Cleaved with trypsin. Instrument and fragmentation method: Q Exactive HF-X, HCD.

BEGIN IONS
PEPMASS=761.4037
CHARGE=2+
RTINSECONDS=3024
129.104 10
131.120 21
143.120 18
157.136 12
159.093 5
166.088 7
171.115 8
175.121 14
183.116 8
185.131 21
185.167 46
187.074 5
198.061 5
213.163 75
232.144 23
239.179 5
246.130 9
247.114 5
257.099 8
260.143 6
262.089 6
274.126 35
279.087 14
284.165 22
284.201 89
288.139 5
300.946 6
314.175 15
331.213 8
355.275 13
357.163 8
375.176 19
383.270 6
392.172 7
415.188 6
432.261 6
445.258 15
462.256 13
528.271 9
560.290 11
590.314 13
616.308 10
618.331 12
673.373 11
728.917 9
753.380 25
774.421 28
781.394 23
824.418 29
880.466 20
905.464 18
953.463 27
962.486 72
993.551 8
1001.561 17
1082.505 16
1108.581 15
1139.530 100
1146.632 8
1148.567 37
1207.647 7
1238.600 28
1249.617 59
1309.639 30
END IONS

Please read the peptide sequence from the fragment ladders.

Neutral mass 1520.793 Da (precursor m/z 761.4037, 2+).

y ions: C-terminus first, starting mass water plus a proton (19.018):
y1 175.121: +156.103 = R
y2 232.144: +57.023 = G
y3 331.213: +99.069 = V
y4 462.256: +131.043 = M
y5 590.314: +128.058 = Q
y6 753.380: +163.066 = Y
y7 824.418: +71.038 = A
y8 953.463: +129.045 = E
y9 1082.505: +129.042 = E
y10 1139.530: +57.025 = G
y11 1238.600: +99.070 = V
y12 1309.639: +71.039 = A
Difference between MH+ and the last y ion: 212.16 = possibly L/I + V

The b-ion series, read from the N-terminus, with a start of 1.007 (one proton):
b2 213.163: +212.156 = possibly L/I + V
b3 284.201: +71.038 = A
b4 383.270: +99.069 = V

These singly charged ions give only part of the sequence: {212.156}AVGEEAYQMVGR.

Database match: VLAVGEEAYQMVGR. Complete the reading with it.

- VL: calculated 212.152, observed 212.156
The whole peptide comes to 1520.766 Da, against 1520.793 measured.

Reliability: high, 99%
Peak labels: 175.121 = y1 | 232.144 = y2 | 331.213 = y3 | 462.256 = y4 | 590.314 = y5 | 753.380 = y6 | 824.418 = y7 | 953.463 = y8 | 1082.505 = y9 | 1139.530 = y10 | 1238.600 = y11 | 1309.639 = y12 | 213.163 = b2 | 284.201 = b3 | 383.270 = b4 | 185.167 = a2 | 355.275 = a4 | 143.120 = int(AV-CO) | 171.115 = int(AV) | 187.074 = int(GE) | 288.139 = int(MVG) | 415.188 = int(VGEE)
Probable co-eluting peptide: IAEVDIVYGEGISR (2+), giving 185.131 = b2 | 314.175 = b3 | 432.261 = y4 | 528.271 = b5 | 618.331 = y6 | 781.394 = y7 | 880.466 = y8 | 993.551 = y9 | 1108.581 = y10 | 1207.647 = y11